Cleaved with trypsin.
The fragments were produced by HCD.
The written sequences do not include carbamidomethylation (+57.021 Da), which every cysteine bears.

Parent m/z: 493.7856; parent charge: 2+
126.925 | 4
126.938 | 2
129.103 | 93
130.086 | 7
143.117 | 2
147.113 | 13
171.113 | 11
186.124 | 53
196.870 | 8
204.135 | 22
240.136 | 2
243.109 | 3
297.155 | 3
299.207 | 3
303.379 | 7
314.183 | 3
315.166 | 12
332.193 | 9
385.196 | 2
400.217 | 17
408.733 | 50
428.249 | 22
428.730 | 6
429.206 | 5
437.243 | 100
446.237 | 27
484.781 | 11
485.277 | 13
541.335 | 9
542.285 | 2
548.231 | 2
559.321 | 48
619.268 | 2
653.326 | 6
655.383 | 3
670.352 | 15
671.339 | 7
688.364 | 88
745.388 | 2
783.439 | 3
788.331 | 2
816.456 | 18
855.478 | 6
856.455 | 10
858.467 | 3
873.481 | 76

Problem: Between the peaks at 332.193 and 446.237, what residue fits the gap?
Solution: For a gap of 114.044, the match is asparagine (N), with residue mass 114.043.

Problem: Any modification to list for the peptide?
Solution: No reportable modification.

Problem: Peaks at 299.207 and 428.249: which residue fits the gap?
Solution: The distance between the peaks is 129.042, which fits the residue mass of glutamate (E), 129.043.

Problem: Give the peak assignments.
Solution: y1 +K (147.11); y2 +G (204.14); y3 +Q (332.19); y4 +N (446.24); y5 +L (559.32); y6 +E (688.36); y7 +K (816.46); y7++ (408.73); y8 +G (873.48); y8++ (437.24); b2 +IG (171.11); b3 +K (299.21); b4 +E (428.25); b5 +L (541.34); b6 +N (655.38); b7 +Q (783.44); y1-H2O (129.10); y1-NH3 (130.09); y2-H2O (186.12); y3-H2O (314.18); y3-NH3 (315.17); y4-NH3 (429.21); y6-H2O (670.35); y6-NH3 (671.34); y7-NH3++ (400.22); y8-NH3 (856.46); y8-NH3++ (428.73); a2 (143.12); p-H2O++ (484.78); p-NH3++ (485.28); internal-NQ (243.11)

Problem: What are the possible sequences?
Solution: IGKELNQGK, probability 99%

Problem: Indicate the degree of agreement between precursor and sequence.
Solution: theoretical_mz=493.7851; error=+1.0 ppm.